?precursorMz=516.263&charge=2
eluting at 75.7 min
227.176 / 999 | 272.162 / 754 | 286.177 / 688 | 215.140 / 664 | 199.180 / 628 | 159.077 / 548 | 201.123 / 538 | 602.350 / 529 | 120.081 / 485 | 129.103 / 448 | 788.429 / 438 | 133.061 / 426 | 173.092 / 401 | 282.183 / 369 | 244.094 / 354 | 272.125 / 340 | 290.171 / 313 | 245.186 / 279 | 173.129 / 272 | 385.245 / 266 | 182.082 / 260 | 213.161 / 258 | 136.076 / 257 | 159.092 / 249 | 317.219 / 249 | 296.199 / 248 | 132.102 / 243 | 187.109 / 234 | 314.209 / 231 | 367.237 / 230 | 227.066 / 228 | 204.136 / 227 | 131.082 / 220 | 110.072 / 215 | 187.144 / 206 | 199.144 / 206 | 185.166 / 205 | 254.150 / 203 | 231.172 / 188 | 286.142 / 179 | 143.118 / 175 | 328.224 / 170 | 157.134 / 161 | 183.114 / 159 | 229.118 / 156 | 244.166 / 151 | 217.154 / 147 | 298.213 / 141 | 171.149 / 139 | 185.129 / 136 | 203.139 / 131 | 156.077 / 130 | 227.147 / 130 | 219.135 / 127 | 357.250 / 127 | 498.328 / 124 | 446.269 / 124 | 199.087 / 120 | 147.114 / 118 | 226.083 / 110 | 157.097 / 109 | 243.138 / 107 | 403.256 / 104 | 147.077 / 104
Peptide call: DQWGVELGK
Probability: 99%
Other possibilities: none in contention
Modifications: none
Molecular formula: C46H70N12O15
Calculated mass: 1030.5084 Da
Cleavages seen: 6 of 8
Observed mass: 1030.511 Da
Cleavage: one end was not made by the enzyme
Labelled peaks: 129.103 = y1-H2O; 147.114 = y1; 159.092 = immonium W; 187.109 = y2-NH3; 204.136 = y2; 226.083 = b2-H2O; 227.066 = b2-NH3; 244.094 = b2; 317.219 = y3; 446.269 = y4; 602.350 = y6; 788.429 = y7

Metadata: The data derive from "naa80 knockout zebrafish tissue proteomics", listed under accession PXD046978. The sample under study is from Danio rerio. Enzyme used for proteolysis: trypsin. Mass spectrometer: Orbitrap Exploris 480. Fragmentation method: HCD.